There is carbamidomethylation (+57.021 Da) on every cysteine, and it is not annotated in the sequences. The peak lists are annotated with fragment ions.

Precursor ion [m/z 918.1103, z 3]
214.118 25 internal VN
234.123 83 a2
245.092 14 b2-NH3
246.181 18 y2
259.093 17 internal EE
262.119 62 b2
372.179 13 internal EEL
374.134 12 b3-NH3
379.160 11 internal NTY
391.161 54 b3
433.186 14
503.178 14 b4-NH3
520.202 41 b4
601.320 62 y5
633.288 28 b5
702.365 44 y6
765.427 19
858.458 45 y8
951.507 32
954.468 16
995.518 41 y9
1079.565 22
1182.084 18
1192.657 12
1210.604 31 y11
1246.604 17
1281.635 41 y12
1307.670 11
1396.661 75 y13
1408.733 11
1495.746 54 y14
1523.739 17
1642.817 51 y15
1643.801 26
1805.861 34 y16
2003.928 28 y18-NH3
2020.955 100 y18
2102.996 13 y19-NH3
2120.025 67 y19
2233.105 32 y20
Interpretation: NFEELVNTYFVDASQHGVTPEEVK
Assignment confidence: very strong, 99%
Runners-up: none
Modifications: none
Chemical formula: C123H182N30O42
Matched intensity: 84%
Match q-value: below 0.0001
Protein: Uncharacterized protein (SMACR_04870, A0A8S8ZZJ3)
Residues: 724-747
Measured neutral mass: 2751.309 Da
Order not shown by the fragments: N1-F2, N7-T8, S14-Q15, G17-V18, P20-E22, V23-K24

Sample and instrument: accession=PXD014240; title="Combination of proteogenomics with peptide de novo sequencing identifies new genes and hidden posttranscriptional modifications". Biological source: Sordaria macrospora. The digestion used trypsin.